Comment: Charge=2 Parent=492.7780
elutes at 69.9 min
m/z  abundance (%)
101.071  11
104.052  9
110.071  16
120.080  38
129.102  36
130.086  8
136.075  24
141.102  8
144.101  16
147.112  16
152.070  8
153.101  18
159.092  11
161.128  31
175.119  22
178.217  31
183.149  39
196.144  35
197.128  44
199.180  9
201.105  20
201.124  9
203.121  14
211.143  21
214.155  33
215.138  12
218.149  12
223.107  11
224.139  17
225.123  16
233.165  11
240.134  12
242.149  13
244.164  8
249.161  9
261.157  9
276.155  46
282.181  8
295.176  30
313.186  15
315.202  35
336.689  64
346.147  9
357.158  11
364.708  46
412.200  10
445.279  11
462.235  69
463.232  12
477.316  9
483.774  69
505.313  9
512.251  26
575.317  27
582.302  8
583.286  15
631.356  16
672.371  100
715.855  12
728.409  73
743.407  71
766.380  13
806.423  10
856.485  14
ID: no reliable match
Observed mass: 983.541 Da

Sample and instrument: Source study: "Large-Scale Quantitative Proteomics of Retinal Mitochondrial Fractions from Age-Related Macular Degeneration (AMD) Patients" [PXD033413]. Derived from Homo sapiens. Recorded for this sample: material: retinal pigment epithelium, organelle-enriched fraction; clinical group: no AMD (Minnesota Grading System stage 1). Enzyme used for proteolysis: trypsin. Instrument | Orbitrap Fusion Lumos.